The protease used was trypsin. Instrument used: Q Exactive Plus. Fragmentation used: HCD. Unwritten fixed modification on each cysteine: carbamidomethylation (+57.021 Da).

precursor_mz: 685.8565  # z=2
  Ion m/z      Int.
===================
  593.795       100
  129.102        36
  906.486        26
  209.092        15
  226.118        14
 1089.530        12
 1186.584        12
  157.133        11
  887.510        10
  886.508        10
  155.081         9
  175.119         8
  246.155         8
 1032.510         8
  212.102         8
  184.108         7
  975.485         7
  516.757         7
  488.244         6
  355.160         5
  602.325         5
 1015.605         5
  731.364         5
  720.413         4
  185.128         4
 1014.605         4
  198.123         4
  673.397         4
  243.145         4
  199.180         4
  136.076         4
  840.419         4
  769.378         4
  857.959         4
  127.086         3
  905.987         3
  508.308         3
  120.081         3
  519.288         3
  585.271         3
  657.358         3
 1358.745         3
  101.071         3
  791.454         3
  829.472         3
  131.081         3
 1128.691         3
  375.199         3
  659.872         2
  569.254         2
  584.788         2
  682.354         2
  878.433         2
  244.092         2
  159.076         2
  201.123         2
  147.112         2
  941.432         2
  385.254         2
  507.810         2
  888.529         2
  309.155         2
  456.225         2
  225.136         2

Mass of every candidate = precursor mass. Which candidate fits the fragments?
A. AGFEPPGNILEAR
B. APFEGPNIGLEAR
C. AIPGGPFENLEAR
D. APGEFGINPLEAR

Select C (AIPGGPFENLEAR).

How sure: 99%
Assigned peaks:
593.795 → y11^2+
1089.530 → y10
1186.584 → y11
157.133 → a2
155.081 → int PG
175.119 → y1
246.155 → y2
1032.510 → y9
212.102 → int PGG
975.485 → y8
516.757 → y9^2+
488.244 → y8^2+
602.325 → y5
731.364 → y6
185.128 → b2
769.378 → b8
127.086 → int PG-CO
120.081 → immonium F
375.199 → y3
584.788 → y11-H2O^2+
878.433 → y7
244.092 → int EN
309.155 → int PGGP
456.225 → int PGGPF